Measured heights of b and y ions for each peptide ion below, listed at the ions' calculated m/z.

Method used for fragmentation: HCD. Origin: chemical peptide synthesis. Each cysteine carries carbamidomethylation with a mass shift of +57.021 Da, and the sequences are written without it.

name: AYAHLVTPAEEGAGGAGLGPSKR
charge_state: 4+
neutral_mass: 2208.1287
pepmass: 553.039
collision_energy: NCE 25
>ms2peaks
175.119  8 <y1>,
235.108  4 <b2>,
343.193  14 <y12^3>,
378.706  6 <b7^2>,
421.746  7 <y9^2>,
427.232  11 <b8^2>,
450.257  36 <y10^2>,
462.751  18 <b9^2>,
485.251  73 <y16^3>,
485.775  24 <y11^2>,
514.286  100 <y12^2>,
518.934  12 <y17^3>,
527.272  20 <b10^2>,
556.288  10 <b5>,
578.807  71 <y13^2>,
591.793  16 <b11^2>,
643.328  49 <y14^2>,
655.356  22 <b6>,
678.847  19 <y15^2>,
713.371  9 <y22^3>,
727.373  30 <y16^2>,
756.404  39 <b7>,
924.494  13 <b9>,
1053.536  9 <b10>

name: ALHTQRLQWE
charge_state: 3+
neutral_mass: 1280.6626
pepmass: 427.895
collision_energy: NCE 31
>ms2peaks
148.060  83 <y1>,
185.128  14 <b2>,
322.187  52 <b3>,
334.140  14 <y2>,
354.201  47 <b6^2>,
410.743  28 <b7^2>,
423.235  9 <b4>,
474.772  100 <b8^2>,
551.294  2 <b5>,
567.812  9 <b9^2>,
707.395  10 <b6>,
731.383  2 <y5>,
820.479  16 <b7>,
948.537  38 <b8>

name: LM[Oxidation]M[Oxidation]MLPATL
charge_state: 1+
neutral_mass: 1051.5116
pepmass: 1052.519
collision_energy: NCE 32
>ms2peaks
233.150  10 <y2>,
261.127  35 <b2>,
401.239  23 <y4>,
408.162  100 <b3>,
539.203  67 <b4>,
652.287  8 <b5>

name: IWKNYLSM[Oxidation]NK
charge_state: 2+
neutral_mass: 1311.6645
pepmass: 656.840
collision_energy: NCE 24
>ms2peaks
147.113  5 <y1>,
261.156  6 <y2>,
300.171  62 <b2>,
428.266  11 <b3>,
495.223  35 <y4>,
507.258  98 <y8^2>,
542.309  13 <b4>,
600.298  89 <y9^2>,
608.307  25 <y5>,
705.372  5 <b5>,
771.371  25 <y6>,
818.456  19 <b6>,
885.413  100 <y7>,
1013.508  99 <y8>,
1166.566  4 <b9>

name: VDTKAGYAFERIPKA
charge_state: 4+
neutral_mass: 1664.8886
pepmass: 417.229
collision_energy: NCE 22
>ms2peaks
215.103  4 <b2>,
218.150  1 <y2>,
292.698  1 <y5^2>,
315.203  2 <y3>,
428.287  1 <y4>,
430.753  2 <y7^2>,
450.922  4 <y12^3>,
466.272  3 <y8^2>,
484.605  34 <y13^3>,
522.947  100 <y14^3>,
547.803  1 <y9^2>,
576.314  4 <y10^2>,
611.833  12 <y11^2>,
619.812  1 <b11^2>,
675.880  2 <y12^2>,
860.499  1 <y7>

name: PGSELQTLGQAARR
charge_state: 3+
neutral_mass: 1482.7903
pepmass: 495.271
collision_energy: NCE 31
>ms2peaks
155.081  9 <b2>,
175.119  3 <y1>,
242.114  3 <b3>,
301.180  1 <y5^2>,
329.691  1 <y6^2>,
371.156  4 <b4>,
386.233  2 <y7^2>,
402.257  1 <y3>,
436.757  4 <y8^2>,
473.294  1 <y4>,
484.240  2 <b5>,
500.786  13 <y9^2>,
557.328  18 <y10^2>,
612.299  1 <b6>,
621.849  9 <y11^2>,
655.347  1 <b13^2>,
658.374  2 <y6>,
665.365  35 <y12^2>,
693.876  100 <y13^2>,
713.346  1 <b7>,
771.458  1 <y7>

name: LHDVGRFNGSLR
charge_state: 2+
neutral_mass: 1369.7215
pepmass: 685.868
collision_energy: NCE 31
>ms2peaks
175.119  40 <y1>,
251.150  26 <b2>,
288.203  3 <y2>,
366.177  11 <b3>,
503.283  100 <y9^2>,
546.299  4 <y5>,
560.797  14 <y10^2>,
598.812  4 <b11^2>,
629.326  9 <y11^2>,
693.368  8 <y6>,
1083.533  4 <b10>,
1196.617  8 <b11>

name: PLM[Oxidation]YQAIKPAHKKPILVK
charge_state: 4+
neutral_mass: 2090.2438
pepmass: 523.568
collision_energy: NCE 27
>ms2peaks
147.113  45 <y1>,
211.144  33 <b2>,
246.181  12 <y2>,
285.205  11 <y5^2>,
349.252  9 <y6^2>,
358.180  14 <b3>,
413.300  26 <y7^2>,
457.978  6 <y12^3>,
465.592  40 <b12^3>,
481.657  7 <y13^3>,
508.290  77 <b13^3>,
565.874  54 <y10^2>,
569.402  63 <y5>,
578.698  25 <y15^3>,
616.031  31 <b16^3>,
627.710  100 <y16^3>,
629.922  29 <y11^2>,
633.837  21 <b11^2>,
649.053  75 <b17^3>,
665.404  74 <y17^3>,
686.464  19 <y12^2>,
697.497  22 <y6>,
697.884  11 <b12^2>,
720.339  20 <b6>,
721.982  23 <y13^2>,
786.011  8 <y14^2>,
825.592  8 <y7>,
833.423  12 <b7>,
867.543  10 <y15^2>

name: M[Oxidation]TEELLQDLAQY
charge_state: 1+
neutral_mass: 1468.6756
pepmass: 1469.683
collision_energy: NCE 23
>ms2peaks
507.176  3 <b4>,
620.260  13 <b5>,
733.344  24 <b6>,
737.346  24 <y6>,
850.430  15 <y7>,
861.402  30 <b7>,
963.515  4 <y8>,
976.429  42 <b8>,
1089.513  76 <b9>,
1092.557  4 <y9>,
1160.550  100 <b10>,
1288.609  75 <b11>